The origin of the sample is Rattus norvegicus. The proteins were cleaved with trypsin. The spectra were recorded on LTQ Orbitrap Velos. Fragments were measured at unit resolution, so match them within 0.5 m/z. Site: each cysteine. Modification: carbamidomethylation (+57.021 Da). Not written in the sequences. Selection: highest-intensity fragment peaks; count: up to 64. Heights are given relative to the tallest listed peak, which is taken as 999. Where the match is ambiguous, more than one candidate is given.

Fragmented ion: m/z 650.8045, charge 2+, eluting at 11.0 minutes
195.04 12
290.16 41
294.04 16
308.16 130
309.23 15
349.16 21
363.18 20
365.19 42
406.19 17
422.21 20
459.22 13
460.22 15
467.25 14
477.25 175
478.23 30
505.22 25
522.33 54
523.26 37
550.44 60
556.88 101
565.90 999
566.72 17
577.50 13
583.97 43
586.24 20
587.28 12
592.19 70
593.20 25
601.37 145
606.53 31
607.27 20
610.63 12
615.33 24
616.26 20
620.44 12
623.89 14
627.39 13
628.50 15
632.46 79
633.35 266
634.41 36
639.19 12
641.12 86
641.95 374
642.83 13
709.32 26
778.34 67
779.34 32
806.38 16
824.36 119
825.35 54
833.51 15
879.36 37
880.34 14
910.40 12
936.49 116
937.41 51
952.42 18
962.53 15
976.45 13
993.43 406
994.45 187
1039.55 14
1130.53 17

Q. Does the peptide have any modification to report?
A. Modifications to report: none.

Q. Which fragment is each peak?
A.
349.16,y3
477.25,y4
592.19,y5
778.34,y6
879.36,y7
936.49,y8
993.43,y9
565.90,y10++
601.37,y11++
308.16,b3
365.19,b4
523.26,b6
709.32,b7
824.36,b8
952.42,b9
556.88,y10-H2O++
290.16,b3-H2O
505.22,b6-H2O
641.95,parent-H2O++
478.23,y4 isotope
593.20,y5 isotope
779.34,y6 isotope
825.35,b8 isotope
880.34,y7 isotope
937.41,y8 isotope
994.45,y9 isotope

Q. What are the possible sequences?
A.
1. VAHGGTWDQSSR (confidence 99%)

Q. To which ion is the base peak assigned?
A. The ion y10++ accounts for m/z 565.90: the last 10 residues (HGGTWDQSSR), charge 2+.

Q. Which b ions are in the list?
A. b3, b4, b6, b7, b8 and b9.

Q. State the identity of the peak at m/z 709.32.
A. For m/z 709.32, the assignment is b7: the first 7 residues (VAHGGTW), charge 1+.